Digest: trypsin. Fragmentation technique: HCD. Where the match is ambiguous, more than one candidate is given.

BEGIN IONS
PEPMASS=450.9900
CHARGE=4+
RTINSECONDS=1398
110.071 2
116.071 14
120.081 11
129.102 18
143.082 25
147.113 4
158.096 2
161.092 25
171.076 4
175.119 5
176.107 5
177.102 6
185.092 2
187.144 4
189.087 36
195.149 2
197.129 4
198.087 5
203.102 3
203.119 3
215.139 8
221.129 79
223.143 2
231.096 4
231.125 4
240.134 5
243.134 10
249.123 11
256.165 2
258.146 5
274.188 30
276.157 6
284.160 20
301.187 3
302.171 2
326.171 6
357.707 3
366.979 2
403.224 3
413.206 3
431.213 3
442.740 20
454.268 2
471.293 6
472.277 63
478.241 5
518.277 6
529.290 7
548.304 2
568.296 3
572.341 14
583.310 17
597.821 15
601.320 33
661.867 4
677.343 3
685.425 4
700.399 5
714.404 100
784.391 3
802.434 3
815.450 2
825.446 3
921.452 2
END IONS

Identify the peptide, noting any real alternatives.
#1 TFTEKHSNRPSIEVR: 99%

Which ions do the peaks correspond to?
mz,ion
221.129,a2
274.188,y2
597.821,y10++
120.081,imm. F
249.123,b2
529.290,y9++
518.277,y13+++
700.399,y6
175.119,y1
661.867,y11++
110.071,imm. H

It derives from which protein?
Transcription elongation factor A N-terminal and central domain-containing protein 2 (TCEANC2, Q96MN5), residues 109 to 123.

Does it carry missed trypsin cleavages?
The count is 1, after K5.

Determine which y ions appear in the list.
y1, y2, y6, y9, y10, y11 and y13.